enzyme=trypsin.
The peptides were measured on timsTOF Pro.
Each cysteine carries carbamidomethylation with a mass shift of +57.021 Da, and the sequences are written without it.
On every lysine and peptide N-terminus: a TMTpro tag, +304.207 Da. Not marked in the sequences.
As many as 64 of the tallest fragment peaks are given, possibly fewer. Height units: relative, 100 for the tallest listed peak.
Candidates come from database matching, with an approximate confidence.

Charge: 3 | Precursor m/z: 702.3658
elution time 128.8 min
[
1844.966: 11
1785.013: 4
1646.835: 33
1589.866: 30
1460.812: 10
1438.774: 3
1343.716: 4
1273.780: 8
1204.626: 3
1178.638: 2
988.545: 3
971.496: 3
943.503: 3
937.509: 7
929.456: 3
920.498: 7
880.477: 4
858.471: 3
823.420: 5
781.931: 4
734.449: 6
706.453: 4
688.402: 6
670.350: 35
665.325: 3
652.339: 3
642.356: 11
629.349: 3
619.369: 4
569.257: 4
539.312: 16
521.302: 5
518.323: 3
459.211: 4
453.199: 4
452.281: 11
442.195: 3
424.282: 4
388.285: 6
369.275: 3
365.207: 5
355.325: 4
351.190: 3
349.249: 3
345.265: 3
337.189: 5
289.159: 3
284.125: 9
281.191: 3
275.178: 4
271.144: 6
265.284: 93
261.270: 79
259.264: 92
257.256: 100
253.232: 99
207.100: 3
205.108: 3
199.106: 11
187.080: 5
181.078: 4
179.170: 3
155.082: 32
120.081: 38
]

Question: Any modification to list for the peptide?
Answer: Modifications to report: none.

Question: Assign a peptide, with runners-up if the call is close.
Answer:
1. FSMPGFKGEGPEVD (confidence 0.99)

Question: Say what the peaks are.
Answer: 120.081 F immonium | 424.282 a1 | 452.281 b1 | 459.211 y4 | 521.302 b2-H2O | 539.312 b2 | 642.356 a3 | 652.339 b3-H2O | 670.350 b3 | 943.503 a6 | 971.496 b6 | 1460.812 b8 | 1589.866 b9